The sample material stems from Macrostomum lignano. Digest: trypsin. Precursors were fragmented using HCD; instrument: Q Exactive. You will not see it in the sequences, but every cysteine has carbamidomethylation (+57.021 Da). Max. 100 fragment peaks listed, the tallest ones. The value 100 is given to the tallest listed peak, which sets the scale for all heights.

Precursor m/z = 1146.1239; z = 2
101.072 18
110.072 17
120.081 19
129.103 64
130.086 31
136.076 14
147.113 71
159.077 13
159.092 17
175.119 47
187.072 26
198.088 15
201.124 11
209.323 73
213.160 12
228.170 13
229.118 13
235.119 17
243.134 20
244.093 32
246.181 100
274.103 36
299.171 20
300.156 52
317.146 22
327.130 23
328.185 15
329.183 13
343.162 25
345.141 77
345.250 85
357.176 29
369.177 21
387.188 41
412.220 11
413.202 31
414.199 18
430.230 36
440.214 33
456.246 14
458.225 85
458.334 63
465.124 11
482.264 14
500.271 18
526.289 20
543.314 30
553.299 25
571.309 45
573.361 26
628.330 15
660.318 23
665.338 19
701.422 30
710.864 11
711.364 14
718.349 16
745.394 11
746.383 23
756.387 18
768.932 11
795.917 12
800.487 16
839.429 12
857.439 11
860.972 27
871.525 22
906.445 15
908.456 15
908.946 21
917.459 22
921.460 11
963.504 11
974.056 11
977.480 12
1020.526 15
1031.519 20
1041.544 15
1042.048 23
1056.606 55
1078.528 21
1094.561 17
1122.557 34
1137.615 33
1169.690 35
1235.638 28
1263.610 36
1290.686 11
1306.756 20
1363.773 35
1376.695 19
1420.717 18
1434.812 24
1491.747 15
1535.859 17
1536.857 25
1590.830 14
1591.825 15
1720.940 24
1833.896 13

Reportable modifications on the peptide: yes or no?
Nope.

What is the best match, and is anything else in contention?
ASGELLGQTAGHLGQAVQDIVVK - 99%

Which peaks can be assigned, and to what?
y1 = 147.113 | y2 = 246.181 | y3 = 345.250 | y4 = 458.334 | y5 = 573.361 | y6 = 701.422 | y7 = 800.487 | y8 = 871.525 | y10 = 1056.606 | y11 = 1169.690 | y12 = 1306.756 | y13 = 1363.773 | y14 = 1434.812 | y15 = 1535.859 | y17 = 1720.940 | y17++ = 860.972 | y19++ = 974.056 | b2 = 159.077 | b4 = 345.141 | b5 = 458.225 | b6 = 571.309 | b7 = 628.330 | b8 = 756.387 | b9 = 857.439 | b12 = 1122.557 | b13 = 1235.638 | b15 = 1420.717 | b15++ = 710.864 | b16 = 1491.747 | b16++ = 746.383 | b17 = 1590.830 | b17++ = 795.917 | b19 = 1833.896 | b19++ = 917.459 | y1-H2O = 129.103 | y1-NH3 = 130.086 | y2-H2O = 228.170 | b3-H2O = 198.088 | b4-H2O = 327.130 | b5-H2O = 440.214 | b6-H2O = 553.299 | b9-H2O = 839.429 | b19-H2O++ = 908.456 | b19-NH3++ = 908.946 | a4 = 317.146 | a5 = 430.230 | a6 = 543.314 | a12 = 1094.561 | prec-NH3++ = 1137.615 | int. GE = 187.072 | int. DI-CO = 201.124 | int. IV = 213.160 | int. DI = 229.118 | int. EL = 243.134 | int. QD = 244.093 | int. SGE = 274.103 | int. LGQ = 299.171 | int. GEL = 300.156 | int. DIV = 328.185 | int. VQD = 343.162 | int. QDI = 357.176 | int. SGEL = 387.188 | int. AVQD = 414.199 | int. VQDI = 456.246 | Q immonium = 101.072 | H immonium = 110.072 | b15++ iso1 = 711.364 | y15 iso1 = 1536.857 | b17 iso1 = 1591.825